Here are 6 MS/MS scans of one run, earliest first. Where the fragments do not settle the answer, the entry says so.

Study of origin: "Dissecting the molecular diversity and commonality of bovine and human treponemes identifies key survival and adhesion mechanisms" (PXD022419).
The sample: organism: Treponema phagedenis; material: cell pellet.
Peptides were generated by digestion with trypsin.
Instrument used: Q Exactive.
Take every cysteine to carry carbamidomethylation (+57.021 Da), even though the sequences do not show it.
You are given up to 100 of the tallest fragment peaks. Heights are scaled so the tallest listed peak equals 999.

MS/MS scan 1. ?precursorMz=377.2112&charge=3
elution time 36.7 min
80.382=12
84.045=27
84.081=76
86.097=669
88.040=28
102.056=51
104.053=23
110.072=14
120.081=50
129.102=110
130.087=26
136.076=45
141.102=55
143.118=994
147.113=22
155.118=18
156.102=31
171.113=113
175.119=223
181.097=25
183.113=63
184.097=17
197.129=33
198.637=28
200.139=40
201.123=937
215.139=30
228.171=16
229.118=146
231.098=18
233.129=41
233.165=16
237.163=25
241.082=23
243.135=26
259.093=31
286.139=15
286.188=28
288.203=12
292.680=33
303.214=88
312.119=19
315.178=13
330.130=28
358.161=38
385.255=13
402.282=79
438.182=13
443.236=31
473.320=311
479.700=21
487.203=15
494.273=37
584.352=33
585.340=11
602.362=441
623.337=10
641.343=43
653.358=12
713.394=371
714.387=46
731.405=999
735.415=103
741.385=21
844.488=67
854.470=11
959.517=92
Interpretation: GIDIEEAVKR (prob. 99%)
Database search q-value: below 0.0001; Protein match: GTP cyclohydrolase 1 type 2 homolog (FUT82_16400, A0A0B7GUD7); Protein positions: 147-156; Order not fixed by the main ion series: G1-I2
Assigned peaks: [(84.045, "imm E-H2O"), (84.081, "imm K-NH3"), (86.097, "imm L/I"), (88.040, "imm D"), (102.056, "imm E"), (143.118, "a2"), (171.113, "b2"), (175.119, "y1"), (201.123, "internal ID-CO"), (215.139, "internal IE-CO"), (228.171, "internal VK"), (229.118, "internal ID"), (231.098, "internal EE-CO"), (237.163, "y4++"), (241.082, "internal EE-H2O"), (243.135, "internal IE"), (259.093, "internal EE"), (286.139, "b3"), (286.188, "y2-NH3"), (292.680, "y5-H2O++"), (303.214, "y2"), (312.119, "internal EEA-H2O"), (330.130, "internal EEA"), (358.161, "internal DIE"), (385.255, "y3-NH3"), (402.282, "y3"), (473.320, "y4"), (487.203, "internal DIEE"), (584.352, "y5-H2O"), (585.340, "y5-NH3"), (602.362, "y5"), (713.394, "y6-H2O"), (731.405, "y6"), (844.488, "y7"), (959.517, "y8")]

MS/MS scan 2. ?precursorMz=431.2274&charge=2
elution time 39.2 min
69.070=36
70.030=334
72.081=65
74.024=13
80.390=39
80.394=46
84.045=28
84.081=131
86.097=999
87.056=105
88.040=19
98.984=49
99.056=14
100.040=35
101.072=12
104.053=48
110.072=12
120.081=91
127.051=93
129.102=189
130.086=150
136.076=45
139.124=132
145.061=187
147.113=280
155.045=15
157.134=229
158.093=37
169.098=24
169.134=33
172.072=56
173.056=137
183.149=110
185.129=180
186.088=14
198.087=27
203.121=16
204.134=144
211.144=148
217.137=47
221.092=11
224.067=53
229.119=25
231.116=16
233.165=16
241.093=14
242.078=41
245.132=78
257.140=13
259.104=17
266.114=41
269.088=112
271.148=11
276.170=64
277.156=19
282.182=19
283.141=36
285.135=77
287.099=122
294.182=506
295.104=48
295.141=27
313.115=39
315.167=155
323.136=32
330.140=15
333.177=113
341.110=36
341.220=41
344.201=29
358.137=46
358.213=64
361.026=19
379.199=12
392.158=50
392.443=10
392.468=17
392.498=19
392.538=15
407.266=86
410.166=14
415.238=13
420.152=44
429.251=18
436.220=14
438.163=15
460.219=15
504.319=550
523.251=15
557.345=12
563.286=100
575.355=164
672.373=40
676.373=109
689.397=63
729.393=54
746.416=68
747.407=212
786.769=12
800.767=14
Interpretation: NNEPFIK (prob. 40%) / NNEPIFK (prob. 25%) / something unlisted (prob. 35%)
These differ by one swap of neighbours.
Assigned peaks for the leading candidate: [(84.045, "imm E-H2O"), (84.081, "imm K-NH3"), (86.097, "imm L/I"), (87.056, "a1"), (120.081, "imm F"), (129.102, "y1-H2O"), (130.086, "y1-NH3"), (147.113, "y1"), (330.140, "a3"), (341.110, "b3-NH3"), (358.137, "b3"), (358.213, "internal PFI"), (407.266, "y3"), (438.163, "b4-NH3"), (504.319, "y4"), (729.393, "y6-H2O"), (747.407, "y6")]

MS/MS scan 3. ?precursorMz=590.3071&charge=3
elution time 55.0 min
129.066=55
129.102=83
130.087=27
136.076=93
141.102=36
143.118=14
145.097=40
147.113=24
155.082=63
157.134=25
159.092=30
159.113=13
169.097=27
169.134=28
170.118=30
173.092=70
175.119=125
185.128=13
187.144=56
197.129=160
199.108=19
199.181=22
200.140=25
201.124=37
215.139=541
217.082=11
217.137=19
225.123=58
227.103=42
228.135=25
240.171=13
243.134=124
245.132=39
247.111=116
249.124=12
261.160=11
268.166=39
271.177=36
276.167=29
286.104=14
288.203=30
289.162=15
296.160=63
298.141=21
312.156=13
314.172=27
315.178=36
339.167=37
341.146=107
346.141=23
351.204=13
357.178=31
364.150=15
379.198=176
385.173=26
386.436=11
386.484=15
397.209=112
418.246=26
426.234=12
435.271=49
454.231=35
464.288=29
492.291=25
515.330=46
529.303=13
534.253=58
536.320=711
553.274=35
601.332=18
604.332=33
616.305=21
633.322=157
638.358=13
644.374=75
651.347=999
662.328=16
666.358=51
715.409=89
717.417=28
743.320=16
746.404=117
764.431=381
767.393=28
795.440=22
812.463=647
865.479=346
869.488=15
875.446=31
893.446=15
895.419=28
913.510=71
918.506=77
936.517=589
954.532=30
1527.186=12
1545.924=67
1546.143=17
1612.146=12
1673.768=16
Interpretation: ESSVPENLTPAELNLR (prob. 99%)
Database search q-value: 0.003; Protein match: Uncharacterized protein (TPHV1_510029, A0A0B7GZA2); Protein positions: 26-41; Order not fixed by the main ion series: E1-S2, S3-N7, L13-N14
Assigned peaks: [(175.119, "y1"), (217.082, "b2"), (271.177, "y2-NH3"), (286.104, "b3-H2O"), (288.203, "y2"), (385.173, "b4-H2O"), (515.330, "y4"), (644.374, "y5"), (715.409, "y6"), (743.320, "b7"), (795.440, "y7-NH3"), (812.463, "y7"), (913.510, "y8")]

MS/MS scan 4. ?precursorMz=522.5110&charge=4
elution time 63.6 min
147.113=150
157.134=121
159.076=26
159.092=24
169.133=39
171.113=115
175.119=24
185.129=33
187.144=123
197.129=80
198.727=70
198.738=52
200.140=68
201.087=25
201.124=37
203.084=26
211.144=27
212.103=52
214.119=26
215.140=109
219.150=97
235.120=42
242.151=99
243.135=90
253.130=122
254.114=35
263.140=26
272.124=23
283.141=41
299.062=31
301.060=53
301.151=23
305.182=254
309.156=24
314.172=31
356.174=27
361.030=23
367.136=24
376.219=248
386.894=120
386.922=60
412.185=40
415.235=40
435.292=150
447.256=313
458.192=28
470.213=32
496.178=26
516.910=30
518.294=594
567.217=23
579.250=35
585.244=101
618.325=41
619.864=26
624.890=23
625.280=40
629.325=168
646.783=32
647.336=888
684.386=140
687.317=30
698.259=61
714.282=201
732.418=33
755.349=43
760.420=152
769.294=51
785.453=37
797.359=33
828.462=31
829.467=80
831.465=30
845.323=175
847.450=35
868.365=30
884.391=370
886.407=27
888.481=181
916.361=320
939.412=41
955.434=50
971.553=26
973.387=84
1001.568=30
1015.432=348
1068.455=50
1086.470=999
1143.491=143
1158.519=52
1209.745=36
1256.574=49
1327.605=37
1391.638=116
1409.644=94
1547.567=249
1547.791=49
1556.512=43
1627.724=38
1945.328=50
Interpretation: GIFAHNDEMALGAIEAAASAK (prob. 99%)
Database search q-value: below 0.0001; Order not fixed by the main ion series: G1-I2, F3-D7, S19-A20
Assigned peaks: [(147.113, "y1"), (157.134, "internal AL-CO"), (159.076, "internal AS"), (171.113, "b2"), (185.129, "internal AL"), (200.140, "y2-H2O"), (201.087, "internal EA"), (201.124, "y2-NH3"), (203.084, "internal MA"), (214.119, "internal AAA"), (215.140, "internal IE-CO"), (242.151, "internal ALG"), (243.135, "internal IE"), (254.114, "internal EAA-H2O"), (272.124, "internal EAA"), (301.151, "internal AAAS"), (305.182, "y3"), (314.172, "internal AIE"), (356.174, "internal FAH"), (367.136, "internal HND"), (376.219, "y4"), (447.256, "y5"), (470.213, "internal FAHN"), (496.178, "internal HNDE"), (518.294, "y6"), (629.325, "y7-H2O"), (647.336, "y7"), (755.349, "b7"), (760.420, "y8"), (831.465, "y9"), (884.391, "b8"), (888.481, "y10"), (1001.568, "y11"), (1015.432, "b9"), (1068.455, "b10-H2O"), (1086.470, "b10"), (1256.574, "b12"), (1327.605, "b13")]

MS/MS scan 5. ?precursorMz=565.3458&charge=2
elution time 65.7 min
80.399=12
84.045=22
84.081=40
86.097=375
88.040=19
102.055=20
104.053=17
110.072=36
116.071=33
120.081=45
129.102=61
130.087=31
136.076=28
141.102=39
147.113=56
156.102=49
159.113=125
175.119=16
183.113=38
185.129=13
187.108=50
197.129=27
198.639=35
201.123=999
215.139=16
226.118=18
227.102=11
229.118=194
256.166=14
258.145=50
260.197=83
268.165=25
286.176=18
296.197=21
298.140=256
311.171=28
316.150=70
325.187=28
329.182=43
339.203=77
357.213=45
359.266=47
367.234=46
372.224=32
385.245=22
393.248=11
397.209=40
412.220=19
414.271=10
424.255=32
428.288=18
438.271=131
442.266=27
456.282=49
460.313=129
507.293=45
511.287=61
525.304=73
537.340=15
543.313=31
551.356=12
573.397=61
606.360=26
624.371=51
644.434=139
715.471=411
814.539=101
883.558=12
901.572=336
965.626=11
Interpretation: DISVAALTVLK (prob. 99%)
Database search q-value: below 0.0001; Protein match: glycerophosphodiester phosphodiesterase (glpQ, A0AAE6IW36); Protein positions: 179-189; Order not fixed by the main ion series: D1-I2
Assigned peaks: [(84.081, "imm K-NH3"), (86.097, "imm L/I"), (88.040, "a1"), (129.102, "y1-H2O"), (130.087, "y1-NH3"), (147.113, "y1"), (159.113, "internal SV-CO"), (185.129, "internal AL"), (187.108, "internal SV"), (197.129, "internal LT-H2O"), (201.123, "a2"), (215.139, "internal LT"), (229.118, "b2"), (256.166, "internal AAL"), (258.145, "internal SVA"), (260.197, "y2"), (268.165, "internal ALT-H2O"), (286.176, "internal ALT"), (298.140, "b3-H2O"), (316.150, "b3"), (329.182, "internal SVAA"), (357.213, "internal AALT"), (359.266, "y3"), (385.245, "internal ALTV"), (397.209, "b4-H2O"), (460.313, "y4"), (573.397, "y5"), (644.434, "y6"), (715.471, "y7"), (814.539, "y8"), (883.558, "y9-H2O"), (901.572, "y9")]

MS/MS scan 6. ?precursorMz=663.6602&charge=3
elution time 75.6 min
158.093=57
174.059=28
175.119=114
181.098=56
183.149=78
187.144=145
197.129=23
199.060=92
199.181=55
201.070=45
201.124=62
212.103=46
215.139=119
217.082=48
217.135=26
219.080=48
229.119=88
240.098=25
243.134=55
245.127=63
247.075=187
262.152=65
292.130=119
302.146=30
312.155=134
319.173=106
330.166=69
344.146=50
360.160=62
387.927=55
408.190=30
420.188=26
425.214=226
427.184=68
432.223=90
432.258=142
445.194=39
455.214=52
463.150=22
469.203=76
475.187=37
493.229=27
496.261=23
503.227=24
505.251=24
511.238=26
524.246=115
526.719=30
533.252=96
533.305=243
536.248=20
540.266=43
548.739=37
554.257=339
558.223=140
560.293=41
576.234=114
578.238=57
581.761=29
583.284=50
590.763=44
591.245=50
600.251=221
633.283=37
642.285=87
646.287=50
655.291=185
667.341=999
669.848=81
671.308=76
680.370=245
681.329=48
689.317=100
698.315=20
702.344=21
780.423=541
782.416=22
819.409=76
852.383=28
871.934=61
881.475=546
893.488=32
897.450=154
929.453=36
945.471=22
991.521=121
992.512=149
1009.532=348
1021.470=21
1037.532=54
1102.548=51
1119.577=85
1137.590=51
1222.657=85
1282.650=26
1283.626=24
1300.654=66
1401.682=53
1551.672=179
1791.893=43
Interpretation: MDIDTIYQQTILEYSR (prob. 99%)
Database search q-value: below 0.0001; Protein match: SUF system FeS assembly protein, NifU family (FUT82_16930, A0A0B7GW79); Protein positions: 1-16; Order not fixed by the main ion series: M1-D2
Assigned peaks: [(158.093, "y1-NH3"), (175.119, "y1"), (187.144, "internal TI-CO"), (197.129, "internal TI-H2O"), (201.124, "internal DI-CO"), (215.139, "internal TI"), (217.082, "internal DT"), (219.080, "a2"), (229.119, "internal DI"), (243.134, "internal LE"), (245.127, "y2-NH3"), (247.075, "b2"), (262.152, "y2"), (292.130, "internal YQ"), (330.166, "internal IDT"), (344.146, "internal DID"), (360.160, "b3"), (408.190, "y3-NH3"), (420.188, "internal YQQ"), (425.214, "y3"), (445.194, "internal DIDT"), (475.187, "b4"), (493.229, "internal DTIY"), (496.261, "y8-H2O++"), (536.248, "y4-H2O"), (554.257, "y4"), (558.223, "b5-H2O"), (560.293, "y9-H2O++"), (576.234, "b5"), (667.341, "y5"), (671.308, "b6-H2O"), (689.317, "b6"), (780.423, "y6"), (852.383, "b7"), (881.475, "y7"), (991.521, "y8-H2O"), (992.512, "y8-NH3"), (1009.532, "y8"), (1119.577, "y9-H2O"), (1137.590, "y9"), (1282.650, "y10-H2O"), (1283.626, "y10-NH3"), (1300.654, "y10")]
Further peaks fit a co-eluting peptide: DPVRDDAKPFLM(ox)PIEDIFTISGR [z=4] - b3 312.155, y3 319.173, y4 432.258, y5 533.305, b5 583.284, y6 680.370, b6 698.315, y9 1037.532, b12 1401.682